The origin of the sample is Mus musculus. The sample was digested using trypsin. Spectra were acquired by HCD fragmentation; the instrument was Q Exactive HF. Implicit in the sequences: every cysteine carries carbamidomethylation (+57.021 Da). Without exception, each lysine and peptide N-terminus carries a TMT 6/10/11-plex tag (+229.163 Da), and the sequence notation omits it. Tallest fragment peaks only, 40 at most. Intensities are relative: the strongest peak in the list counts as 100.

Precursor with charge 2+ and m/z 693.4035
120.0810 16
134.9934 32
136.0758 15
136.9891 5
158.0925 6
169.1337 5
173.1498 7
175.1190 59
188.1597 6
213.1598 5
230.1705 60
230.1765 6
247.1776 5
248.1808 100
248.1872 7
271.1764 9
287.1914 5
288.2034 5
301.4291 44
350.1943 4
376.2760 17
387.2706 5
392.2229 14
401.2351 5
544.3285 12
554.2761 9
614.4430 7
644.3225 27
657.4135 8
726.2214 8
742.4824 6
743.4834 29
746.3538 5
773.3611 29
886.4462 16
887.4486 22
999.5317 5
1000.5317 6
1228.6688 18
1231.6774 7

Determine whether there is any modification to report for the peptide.
No, none.

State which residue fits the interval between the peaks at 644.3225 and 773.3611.
The peaks are 129.0386 apart, matching glutamate (E) with residue mass 129.0426.

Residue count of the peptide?
Length: 10 residues.

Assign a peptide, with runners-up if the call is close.
* GNQDEILVIR | 99%

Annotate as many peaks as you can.
230.1705: cleaved tag, 175.1190: y1, 773.3611: b5, 644.3225: b4, 886.4462: b6, 271.1764: y2-NH3, 1000.5317: b7 M+1, 742.4824: y6, 158.0925: y1-NH3, 401.2351: b2, 288.2034: y2, 999.5317: b7, 387.2706: y3, 287.1914: b1